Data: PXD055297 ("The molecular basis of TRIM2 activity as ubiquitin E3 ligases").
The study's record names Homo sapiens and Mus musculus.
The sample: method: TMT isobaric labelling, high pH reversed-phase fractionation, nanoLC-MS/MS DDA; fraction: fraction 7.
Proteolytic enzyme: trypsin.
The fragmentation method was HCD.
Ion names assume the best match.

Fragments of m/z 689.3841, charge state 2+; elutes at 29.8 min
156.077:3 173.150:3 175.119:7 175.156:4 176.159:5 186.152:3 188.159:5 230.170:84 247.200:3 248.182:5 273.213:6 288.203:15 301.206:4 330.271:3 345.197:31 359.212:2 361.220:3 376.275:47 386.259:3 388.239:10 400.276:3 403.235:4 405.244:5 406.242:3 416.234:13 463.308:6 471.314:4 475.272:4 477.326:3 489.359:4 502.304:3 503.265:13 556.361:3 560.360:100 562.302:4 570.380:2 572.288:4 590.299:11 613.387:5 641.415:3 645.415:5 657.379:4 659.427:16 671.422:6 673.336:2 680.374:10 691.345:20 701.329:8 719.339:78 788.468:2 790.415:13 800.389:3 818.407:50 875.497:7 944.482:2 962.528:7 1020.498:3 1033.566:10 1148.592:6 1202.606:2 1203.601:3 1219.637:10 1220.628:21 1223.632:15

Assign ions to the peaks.
y1 +K(tmt): 376.275
y2 +S: 463.308
y3 +P: 560.360
y4 +V: 659.427
y5 +E: 788.468
y6 +S: 875.497
y7 +S: 962.528
y8 +A: 1033.566
b1 +(tmt)-D: 345.197
b2 +A: 416.234
b3 +S: 503.265
b4 +S: 590.299
b5 +E: 719.339
b6 +V: 818.407
y4-H2O: 641.415
b4-H2O: 572.288
b5-H2O: 701.329
b6-H2O: 800.389
a2: 388.239
a3: 475.272
a4: 562.302
a5: 691.345
a6: 790.415
precursor-H2O++: 680.374
whole tag: 230.170

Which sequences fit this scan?
(tmt)-DASSEVPSK(tmt)
Match probability: 0.99

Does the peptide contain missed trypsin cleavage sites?
There are none.

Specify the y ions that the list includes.
y1, y2, y3, y4, y5, y6, y7 and y8.

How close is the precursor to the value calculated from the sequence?
A theoretical m/z of 689.3849 puts the error at -1.2 ppm.